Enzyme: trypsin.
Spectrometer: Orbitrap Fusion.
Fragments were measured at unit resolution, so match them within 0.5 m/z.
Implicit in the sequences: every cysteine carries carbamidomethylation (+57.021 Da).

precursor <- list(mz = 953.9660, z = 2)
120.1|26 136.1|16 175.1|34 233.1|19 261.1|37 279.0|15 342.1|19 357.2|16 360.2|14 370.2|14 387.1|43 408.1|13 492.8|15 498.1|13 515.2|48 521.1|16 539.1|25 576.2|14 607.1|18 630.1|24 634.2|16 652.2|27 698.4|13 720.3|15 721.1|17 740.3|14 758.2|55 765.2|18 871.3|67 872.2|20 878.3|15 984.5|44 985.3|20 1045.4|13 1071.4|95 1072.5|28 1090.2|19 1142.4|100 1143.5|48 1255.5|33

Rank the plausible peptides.
1) MEYDLLASLIQDQPDR: 99%

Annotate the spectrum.
136.1: imm. Y; 175.1: y1; 233.1: a2; 261.1: b2; 387.1: y3; 492.8: y8++; 498.1: y4-NH3; 515.2: y4; 521.1: b4-H2O; 539.1: b4; 630.1: y5; 634.2: b5-H2O; 652.2: b5; 740.3: y6-H2O; 758.2: y6; 765.2: b6; 871.3: y7; 872.2: y7 isotope; 984.5: y8; 985.3: y8 isotope; 1071.4: y9; 1072.5: y9 isotope; 1142.4: y10; 1143.5: y10 isotope; 1255.5: y11

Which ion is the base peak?
The ion y10 gives the peak at m/z 1142.4; it corresponds to the last 10 residues (ASLIQDQPDR), charge 1+.

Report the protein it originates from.
THO complex protein 7 (thoc7, Q8IRJ8, Drosophila melanogaster), residues 133 to 148.

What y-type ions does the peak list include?
y1, y3, y4, y5, y6, y7, y8, y9, y10 and y11.